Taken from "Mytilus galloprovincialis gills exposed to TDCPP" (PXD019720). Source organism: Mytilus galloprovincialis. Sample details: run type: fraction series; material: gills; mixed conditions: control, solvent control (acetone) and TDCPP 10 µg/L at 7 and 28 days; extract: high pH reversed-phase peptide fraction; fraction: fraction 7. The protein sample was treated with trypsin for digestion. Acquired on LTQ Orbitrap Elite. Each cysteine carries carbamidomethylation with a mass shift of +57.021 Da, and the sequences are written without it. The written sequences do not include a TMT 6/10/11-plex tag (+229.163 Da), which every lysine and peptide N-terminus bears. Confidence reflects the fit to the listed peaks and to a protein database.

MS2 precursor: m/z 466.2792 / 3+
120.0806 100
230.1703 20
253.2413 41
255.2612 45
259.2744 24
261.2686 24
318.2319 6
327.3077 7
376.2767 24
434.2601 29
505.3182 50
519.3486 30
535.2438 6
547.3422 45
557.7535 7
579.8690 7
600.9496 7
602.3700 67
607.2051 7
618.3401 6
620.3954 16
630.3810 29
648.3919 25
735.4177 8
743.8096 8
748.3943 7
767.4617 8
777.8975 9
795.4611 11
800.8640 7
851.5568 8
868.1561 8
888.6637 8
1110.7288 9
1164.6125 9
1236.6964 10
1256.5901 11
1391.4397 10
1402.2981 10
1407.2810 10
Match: FGLTFPEK
Match confidence: near certain
Mods: only the fixed ones
Theoretical neutral mass: 1395.8168 Da
Error: -0.7 ppm
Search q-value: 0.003
Protein match: EF-hand domain-containing protein (MGAL_10B024409, A0A8B6CN84)
Residues: 50-57
Organism: Mytilus galloprovincialis
Order not shown by the fragments: F1-G2
Peak assignments:
- imm F, 120.0806
- tag ion, 230.1703
- y1+, 376.2767
- b2+, 434.2601
- y2+, 505.3182
- a3+, 519.3486
- b3+, 547.3422
- y3+, 602.3700
- a4+, 620.3954
- b4-H2O+, 630.3810
- b4+, 648.3919
- a5+, 767.4617
- b5+, 795.4611